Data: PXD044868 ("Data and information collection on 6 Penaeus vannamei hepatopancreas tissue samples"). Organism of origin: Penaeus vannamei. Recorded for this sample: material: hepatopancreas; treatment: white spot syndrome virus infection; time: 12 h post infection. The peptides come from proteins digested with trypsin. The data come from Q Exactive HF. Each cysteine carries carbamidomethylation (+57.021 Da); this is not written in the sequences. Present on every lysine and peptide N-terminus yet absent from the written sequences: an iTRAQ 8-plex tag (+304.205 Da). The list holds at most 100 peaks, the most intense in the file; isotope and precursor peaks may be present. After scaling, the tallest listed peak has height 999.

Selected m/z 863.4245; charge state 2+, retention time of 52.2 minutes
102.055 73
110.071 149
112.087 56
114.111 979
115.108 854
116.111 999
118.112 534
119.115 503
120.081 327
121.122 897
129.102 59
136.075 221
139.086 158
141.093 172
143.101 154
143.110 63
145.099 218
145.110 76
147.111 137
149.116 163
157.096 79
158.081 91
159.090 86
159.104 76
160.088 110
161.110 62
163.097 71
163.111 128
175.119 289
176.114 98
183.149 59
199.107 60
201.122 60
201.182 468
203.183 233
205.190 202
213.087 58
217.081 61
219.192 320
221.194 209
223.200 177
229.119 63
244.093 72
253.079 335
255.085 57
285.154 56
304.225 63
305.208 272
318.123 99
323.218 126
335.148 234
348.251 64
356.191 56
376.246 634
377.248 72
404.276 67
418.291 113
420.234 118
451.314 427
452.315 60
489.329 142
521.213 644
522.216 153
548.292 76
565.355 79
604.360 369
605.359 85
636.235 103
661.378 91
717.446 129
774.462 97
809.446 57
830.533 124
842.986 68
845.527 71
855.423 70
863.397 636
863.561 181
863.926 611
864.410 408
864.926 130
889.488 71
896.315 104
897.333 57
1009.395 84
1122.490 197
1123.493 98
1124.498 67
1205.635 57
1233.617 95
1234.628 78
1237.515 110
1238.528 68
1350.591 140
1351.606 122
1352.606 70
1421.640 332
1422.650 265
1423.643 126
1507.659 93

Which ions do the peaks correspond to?
102.055: immonium E; 112.087: immonium R-NH3; 114.111: tag reporter; 115.108: tag reporter; 116.111: tag reporter; 118.112: tag reporter; 119.115: tag reporter; 121.122: tag reporter; 175.119: y1+; 318.123: y2-NH3+; 335.148: y2+; 348.251: a1+; 376.246: b1+; 377.248: b1+ isotope; 489.329: b2+; 521.213: y4+; 522.216: y4+ isotope; 604.360: b3+; 605.359: b3+ isotope; 636.235: y5+; 717.446: b4+; 830.533: b5+; 896.315: y7+; 1009.395: y8+; 1122.490: y9+; 1123.493: y9+ isotope; 1124.498: y9+ 2nd isotope; 1205.635: b8+; 1237.515: y10+; 1238.528: y10+ isotope; 1350.591: y11+; 1351.606: y11+ isotope; 1352.606: y11+ 2nd isotope

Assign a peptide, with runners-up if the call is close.
* ALDLLMEDGECR 99%

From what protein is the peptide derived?
Succinate dehydrogenase [ubiquinone] flavoprotein subunit, mitochondrial (C7M84_003291, A0A423TNI2), residues 220 to 231; the same sequence is also encoded elsewhere (other genes: 1).

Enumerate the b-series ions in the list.
b1, b2, b3, b4, b5 and b8.

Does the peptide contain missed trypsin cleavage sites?
Missed sites: 0.

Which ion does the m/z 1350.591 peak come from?
It is y11+ at m/z 1350.591: the last 11 residues (LDLLMEDGECR), charge 1+.